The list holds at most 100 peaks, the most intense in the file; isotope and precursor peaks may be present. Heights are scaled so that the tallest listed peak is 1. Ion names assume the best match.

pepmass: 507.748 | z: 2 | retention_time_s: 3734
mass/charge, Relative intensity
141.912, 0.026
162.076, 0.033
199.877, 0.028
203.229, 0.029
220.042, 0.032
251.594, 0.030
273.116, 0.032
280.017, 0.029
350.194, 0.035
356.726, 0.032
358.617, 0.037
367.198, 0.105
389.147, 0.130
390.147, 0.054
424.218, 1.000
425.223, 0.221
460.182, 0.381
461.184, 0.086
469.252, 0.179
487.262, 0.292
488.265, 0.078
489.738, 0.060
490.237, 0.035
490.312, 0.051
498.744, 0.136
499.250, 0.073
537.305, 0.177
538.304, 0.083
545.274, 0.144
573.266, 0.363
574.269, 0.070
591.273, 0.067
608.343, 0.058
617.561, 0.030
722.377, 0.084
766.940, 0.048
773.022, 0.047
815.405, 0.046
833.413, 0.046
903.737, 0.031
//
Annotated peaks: y3 at 367.198; b3-H2O at 389.147; b3-H2O isotope at 390.147; y4 at 424.218; y4 isotope at 425.223; b4-H2O at 460.182; b4-H2O isotope at 461.184; p-H2O 2+ at 498.744; y5 at 537.305; y5 isotope at 538.304; b5-H2O at 573.266; b5-H2O isotope at 574.269; b5 at 591.273; y6 at 608.343; y7 at 722.377; b8-H2O at 815.405; b8 at 833.413
Likeliest peptide: EYNAIGGKY
Estimated confidence: 99%
Modifications: none | Molecular formula: C46H67N11O15 | Protein's organism: Homo sapiens | Neutral mass: 1013.481 Da | Stretches of unproven order: E1-Y2, G7-K8

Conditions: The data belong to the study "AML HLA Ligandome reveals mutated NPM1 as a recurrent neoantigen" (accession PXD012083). The analysed material came from Homo sapiens. Sample conditions: material: peripheral blood mononuclear cells; clinical group: acute myeloid leukemia; extract: HLA-bound peptides (immunoprecipitation). Sample preparation did not include digestion with a protease. Which fragmentation method? CID.